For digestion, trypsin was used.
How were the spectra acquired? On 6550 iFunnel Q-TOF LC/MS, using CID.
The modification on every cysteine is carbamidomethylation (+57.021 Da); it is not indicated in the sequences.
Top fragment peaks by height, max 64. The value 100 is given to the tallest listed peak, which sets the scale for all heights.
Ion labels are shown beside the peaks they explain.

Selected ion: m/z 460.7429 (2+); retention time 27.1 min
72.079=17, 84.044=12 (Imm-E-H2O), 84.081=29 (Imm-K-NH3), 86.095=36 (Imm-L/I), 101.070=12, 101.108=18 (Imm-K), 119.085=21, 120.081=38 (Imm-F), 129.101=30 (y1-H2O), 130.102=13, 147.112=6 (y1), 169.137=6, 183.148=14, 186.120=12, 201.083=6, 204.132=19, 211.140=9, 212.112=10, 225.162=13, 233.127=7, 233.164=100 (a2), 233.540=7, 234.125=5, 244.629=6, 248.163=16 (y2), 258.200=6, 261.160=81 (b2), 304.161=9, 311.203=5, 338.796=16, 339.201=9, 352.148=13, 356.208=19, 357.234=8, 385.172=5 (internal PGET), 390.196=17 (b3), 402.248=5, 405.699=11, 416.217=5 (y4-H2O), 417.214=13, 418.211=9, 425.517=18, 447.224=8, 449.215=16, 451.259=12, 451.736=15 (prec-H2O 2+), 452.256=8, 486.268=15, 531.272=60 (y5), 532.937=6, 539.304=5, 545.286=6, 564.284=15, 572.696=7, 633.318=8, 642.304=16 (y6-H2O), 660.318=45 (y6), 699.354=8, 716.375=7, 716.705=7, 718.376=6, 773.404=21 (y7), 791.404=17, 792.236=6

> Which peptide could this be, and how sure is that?
FLEPGETK
Conf.: 0.98